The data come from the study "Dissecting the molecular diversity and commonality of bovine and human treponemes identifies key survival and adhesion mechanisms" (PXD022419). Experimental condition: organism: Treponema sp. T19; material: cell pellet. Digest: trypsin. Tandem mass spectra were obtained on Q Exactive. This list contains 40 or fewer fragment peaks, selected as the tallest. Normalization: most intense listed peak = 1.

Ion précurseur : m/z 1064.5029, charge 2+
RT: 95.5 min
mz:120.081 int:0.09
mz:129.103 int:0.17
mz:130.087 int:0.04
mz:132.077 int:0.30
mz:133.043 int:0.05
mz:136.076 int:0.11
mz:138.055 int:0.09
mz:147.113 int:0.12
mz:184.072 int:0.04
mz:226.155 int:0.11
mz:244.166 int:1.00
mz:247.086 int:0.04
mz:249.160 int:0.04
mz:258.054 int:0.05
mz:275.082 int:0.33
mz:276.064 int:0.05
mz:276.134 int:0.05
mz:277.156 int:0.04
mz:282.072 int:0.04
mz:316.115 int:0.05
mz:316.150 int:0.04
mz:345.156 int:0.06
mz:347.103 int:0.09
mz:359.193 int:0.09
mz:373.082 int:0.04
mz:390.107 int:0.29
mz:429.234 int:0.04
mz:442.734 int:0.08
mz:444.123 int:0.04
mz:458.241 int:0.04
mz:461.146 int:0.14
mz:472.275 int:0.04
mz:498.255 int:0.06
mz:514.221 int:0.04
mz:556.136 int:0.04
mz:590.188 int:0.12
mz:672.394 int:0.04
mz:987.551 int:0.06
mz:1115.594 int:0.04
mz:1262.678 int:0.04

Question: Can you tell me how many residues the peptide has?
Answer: Residue count: 18.

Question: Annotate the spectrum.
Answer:
120.08 → imm. F
129.10 → y1-H2O
130.09 → y1-NH3
133.04 → imm. C(cam)
136.08 → imm. Y
147.11 → y1
226.16 → y2-H2O
244.17 → y2
247.09 → a2
249.16 → YL-CO internal
258.05 → b2-NH3
275.08 → b2
276.06 → C(cam)D internal
276.13 → FQ internal
277.16 → YL internal
316.12 → DAE internal
316.15 → SID internal
347.10 → C(cam)DA internal
359.19 → y3
373.08 → b3-NH3
390.11 → b3
429.23 → IDSL internal
444.12 → b4-NH3
461.15 → b4
472.28 → y4
590.19 → b5
672.39 → y6
1115.59 → y10
1262.68 → y11

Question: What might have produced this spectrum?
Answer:
  NC(cam)DAEYLFQSIDSLIDPK (99%)